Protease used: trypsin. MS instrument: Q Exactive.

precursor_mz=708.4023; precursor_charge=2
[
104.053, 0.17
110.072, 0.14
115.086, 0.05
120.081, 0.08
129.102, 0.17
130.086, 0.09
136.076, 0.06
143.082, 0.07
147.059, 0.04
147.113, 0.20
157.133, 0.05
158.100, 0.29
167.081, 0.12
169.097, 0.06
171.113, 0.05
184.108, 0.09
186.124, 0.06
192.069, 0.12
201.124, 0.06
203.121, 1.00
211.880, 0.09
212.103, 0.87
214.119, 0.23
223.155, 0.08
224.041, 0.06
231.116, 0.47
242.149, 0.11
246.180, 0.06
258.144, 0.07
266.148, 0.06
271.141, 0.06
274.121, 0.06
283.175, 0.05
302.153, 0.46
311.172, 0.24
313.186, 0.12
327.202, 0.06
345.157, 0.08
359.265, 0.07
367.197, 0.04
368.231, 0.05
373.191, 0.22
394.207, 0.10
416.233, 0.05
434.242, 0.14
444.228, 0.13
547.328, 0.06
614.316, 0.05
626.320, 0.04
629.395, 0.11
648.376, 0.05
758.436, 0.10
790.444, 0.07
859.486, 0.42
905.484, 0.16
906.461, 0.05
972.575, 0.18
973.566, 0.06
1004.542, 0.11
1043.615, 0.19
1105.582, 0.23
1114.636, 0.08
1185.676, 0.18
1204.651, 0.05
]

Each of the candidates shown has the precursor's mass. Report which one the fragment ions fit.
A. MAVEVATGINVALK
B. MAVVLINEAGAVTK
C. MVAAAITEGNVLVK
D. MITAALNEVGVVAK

MVAAAITEGNVLVK, option C.

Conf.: secure, 99%
Fragment matches:
  203.121 a2
  231.116 b2
  302.153 b3
  859.486 y8
  214.119 int. NV
  373.191 b4
  147.113 y1
  1043.615 y10
  972.575 y9
  1185.676 y12
  104.053 imm M
  129.102 y1-H2O
  444.228 b5
  313.186 int. VAAA
  629.395 y6
  242.149 int. VAA
  758.436 y7
  130.086 y1-NH3
  1114.636 y11
  359.265 y3
  143.082 int. AA
  186.124 int. NV-CO
  246.180 y2
  327.202 int. NVL
  271.141 int. GNV
  171.113 int. VA
  115.086 int. AA-CO
  416.233 a5